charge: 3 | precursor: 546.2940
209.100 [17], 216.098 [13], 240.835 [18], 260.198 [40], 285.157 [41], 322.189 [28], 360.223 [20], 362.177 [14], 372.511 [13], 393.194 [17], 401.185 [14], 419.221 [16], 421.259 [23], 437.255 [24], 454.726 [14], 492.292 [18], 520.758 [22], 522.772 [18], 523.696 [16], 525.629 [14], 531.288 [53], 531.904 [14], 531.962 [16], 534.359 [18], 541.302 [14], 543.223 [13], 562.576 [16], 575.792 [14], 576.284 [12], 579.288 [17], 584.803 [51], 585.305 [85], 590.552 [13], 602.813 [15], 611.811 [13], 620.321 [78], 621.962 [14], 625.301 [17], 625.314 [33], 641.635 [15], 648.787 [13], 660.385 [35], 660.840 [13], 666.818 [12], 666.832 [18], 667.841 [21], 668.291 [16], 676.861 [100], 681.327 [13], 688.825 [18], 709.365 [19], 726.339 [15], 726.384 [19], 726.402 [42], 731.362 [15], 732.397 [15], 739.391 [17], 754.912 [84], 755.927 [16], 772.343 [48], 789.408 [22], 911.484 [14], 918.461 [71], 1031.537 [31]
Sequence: [Carbamidomethyl]-AGVLAHLEEERDLK - 0.85
Monoisotopic mass: 1635.8580 Da
Mass error: +1.3 ppm
Labelled peaks:
y2	260.198
y6	789.408
y7	918.461
y8	1031.537
y9^2	584.803
y10^2	620.321
y11^2	676.861
y12^2	726.402
y13^2	754.912
b3	285.157
y9-18^2	575.792
y9-17^2	576.284
y10-17^2	611.811
LAH internal	322.189
VLAH internal	421.259

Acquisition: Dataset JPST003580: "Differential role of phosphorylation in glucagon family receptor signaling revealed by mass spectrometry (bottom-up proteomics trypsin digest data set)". Sample: Homo sapiens. enzyme=trypsin.